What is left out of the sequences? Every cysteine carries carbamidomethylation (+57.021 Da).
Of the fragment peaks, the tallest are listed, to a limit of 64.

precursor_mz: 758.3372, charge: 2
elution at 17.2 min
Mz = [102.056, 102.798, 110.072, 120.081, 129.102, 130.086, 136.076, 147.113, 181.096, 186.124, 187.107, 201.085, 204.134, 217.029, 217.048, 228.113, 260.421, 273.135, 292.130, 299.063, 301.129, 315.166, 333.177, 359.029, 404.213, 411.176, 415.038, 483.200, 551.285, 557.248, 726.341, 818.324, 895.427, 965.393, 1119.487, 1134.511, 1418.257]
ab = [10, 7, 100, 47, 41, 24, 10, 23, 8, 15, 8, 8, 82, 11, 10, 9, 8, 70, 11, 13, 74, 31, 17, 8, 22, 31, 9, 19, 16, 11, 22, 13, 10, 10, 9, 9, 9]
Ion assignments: {"110.072": "H immonium", "204.134": "y2", "301.129": "b2", "273.135": "a2", "120.081": "F immonium", "129.102": "y1-H2O", "315.166": "y3-H2O", "411.176": "b3-H2O", "130.086": "y1-NH3", "147.113": "y1", "404.213": "y4", "726.341": "prec-CH4SO²⁺", "483.200": "b7²⁺", "333.177": "y3", "551.285": "y5", "186.124": "y2-H2O", "818.324": "b6", "557.248": "b4", "292.130": "int. YQ", "965.393": "b7", "136.076": "Y immonium", "895.427": "y8-CH4SO", "102.056": "E immonium", "187.107": "y2-NH3", "201.085": "int. AE"}
Best match: HYQQM(ox)NFFAEGK, 99%
Molecular formula: C68H94N18O20S
Bonds covered: 8 of 11
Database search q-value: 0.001

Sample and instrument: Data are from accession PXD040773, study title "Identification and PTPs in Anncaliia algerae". Sampled organism(s): Anncaliia algerae. The sample: material: purified polar tubes from germinated spores; extract: 2.5% SDS extract. Enzyme: trypsin. Fragment spectra were generated by HCD and measured on Q Exactive HF.